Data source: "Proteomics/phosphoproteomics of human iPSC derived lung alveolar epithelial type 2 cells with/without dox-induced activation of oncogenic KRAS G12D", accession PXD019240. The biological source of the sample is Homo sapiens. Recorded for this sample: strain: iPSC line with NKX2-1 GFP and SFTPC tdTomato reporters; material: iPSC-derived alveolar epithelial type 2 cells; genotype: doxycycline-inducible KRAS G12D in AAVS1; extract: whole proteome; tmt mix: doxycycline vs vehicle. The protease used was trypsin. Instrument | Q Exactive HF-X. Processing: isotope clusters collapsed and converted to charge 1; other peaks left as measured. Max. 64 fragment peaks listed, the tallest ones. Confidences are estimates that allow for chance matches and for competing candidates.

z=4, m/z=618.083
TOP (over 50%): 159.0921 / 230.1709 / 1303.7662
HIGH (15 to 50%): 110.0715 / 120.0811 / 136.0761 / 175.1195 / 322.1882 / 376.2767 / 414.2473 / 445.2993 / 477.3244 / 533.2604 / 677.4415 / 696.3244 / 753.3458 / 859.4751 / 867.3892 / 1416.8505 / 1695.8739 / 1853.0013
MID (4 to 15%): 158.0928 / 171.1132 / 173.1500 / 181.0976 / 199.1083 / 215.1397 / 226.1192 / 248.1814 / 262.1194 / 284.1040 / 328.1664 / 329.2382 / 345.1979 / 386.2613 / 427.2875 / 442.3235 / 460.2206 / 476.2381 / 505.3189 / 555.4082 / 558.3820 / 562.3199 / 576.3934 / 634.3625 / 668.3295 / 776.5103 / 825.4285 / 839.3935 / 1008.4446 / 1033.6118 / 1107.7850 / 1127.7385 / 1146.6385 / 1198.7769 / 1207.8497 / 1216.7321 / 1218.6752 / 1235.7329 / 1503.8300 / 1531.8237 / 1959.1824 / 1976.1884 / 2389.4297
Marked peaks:
136.08 → imm Y
159.09 → imm W
230.17 → cleaved tag
345.20 → b1
376.28 → y1
476.24 → b2
505.32 → y2
533.26 → b3
558.38 → internal ISK(tmt)
634.36 → y3
668.33 → a4
696.32 → b4
753.35 → b5
839.39 → a6
859.48 → y5
867.39 → b6
1216.73 → y6
1303.77 → y7
1416.85 → y8
Proposed sequence: (tmt)-DMGYGNWISK(tmt)PQEEK(tmt)
Confidence: 0.99
Modifications: a TMT 6/10/11-plex tag on the N-terminus, a TMT 6/10/11-plex tag on K10 and a TMT 6/10/11-plex tag on K15; Chemical formula: C102[13C]12H176N23[15N]3O32S; Calculated monoisotopic mass: 2468.2978 Da; Observed mass: 2468.303 Da